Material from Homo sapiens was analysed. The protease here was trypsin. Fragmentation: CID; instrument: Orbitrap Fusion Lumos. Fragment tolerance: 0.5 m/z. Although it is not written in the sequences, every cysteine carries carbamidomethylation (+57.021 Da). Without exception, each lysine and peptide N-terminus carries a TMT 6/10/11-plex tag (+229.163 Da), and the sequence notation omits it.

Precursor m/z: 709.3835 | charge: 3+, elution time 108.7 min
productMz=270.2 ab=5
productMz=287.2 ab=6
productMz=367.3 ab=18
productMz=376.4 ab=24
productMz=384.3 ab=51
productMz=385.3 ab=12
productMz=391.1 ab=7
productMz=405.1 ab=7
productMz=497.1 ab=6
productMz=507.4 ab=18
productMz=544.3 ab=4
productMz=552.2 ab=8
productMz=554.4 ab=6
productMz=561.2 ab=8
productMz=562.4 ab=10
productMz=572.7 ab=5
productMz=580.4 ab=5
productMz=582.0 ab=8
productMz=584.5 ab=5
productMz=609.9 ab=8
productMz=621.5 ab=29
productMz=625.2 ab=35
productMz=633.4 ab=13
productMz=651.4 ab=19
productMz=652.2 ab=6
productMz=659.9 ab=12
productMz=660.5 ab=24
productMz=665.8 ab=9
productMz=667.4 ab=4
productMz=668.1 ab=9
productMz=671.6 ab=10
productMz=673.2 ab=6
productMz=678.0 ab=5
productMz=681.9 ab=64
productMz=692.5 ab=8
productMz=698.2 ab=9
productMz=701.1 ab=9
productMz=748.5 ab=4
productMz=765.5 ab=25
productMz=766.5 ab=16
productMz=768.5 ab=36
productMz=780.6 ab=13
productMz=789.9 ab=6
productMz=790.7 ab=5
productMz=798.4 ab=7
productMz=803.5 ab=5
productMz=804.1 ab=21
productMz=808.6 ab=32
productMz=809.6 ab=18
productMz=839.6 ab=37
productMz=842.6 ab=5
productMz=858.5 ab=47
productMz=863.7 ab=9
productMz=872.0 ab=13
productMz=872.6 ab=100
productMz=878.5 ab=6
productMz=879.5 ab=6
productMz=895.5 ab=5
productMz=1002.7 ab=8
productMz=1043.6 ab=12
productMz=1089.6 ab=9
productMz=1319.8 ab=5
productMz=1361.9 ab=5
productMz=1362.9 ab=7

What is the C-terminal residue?
Asparagine [N].

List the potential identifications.
- ILQSHPSQQLPFHPPGN (99%)

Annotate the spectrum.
{"270.2": "y3-17", "287.2": "y3", "367.3": "y4-17", "384.3": "y4", "385.3": "y4 M+1", "405.1": "b5^2+", "497.1": "b7^2+", "561.2": "b8^2+", "582.0": "b13^3+", "584.5": "b3", "625.2": "b9^2+", "659.9": "y12^2+", "665.8": "b16^3+", "671.6": "b4", "681.9": "b10^2+", "748.5": "y7-17", "765.5": "y7", "780.6": "a5", "803.5": "b12^2+", "808.6": "b5", "809.6": "b5 M+1", "872.0": "b13^2+", "878.5": "y8", "1361.9": "b10"}

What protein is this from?
Isoform 9 of Ataxin-2-like protein (ATXN2L, Q8WWM7-9), residues 1046 to 1062.

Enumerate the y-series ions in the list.
y3, y4, y7, y8 and y12.

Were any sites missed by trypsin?
None were missed.

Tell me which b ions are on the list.
b3, b4, b5, b7, b8, b9, b10, b12, b13 and b16.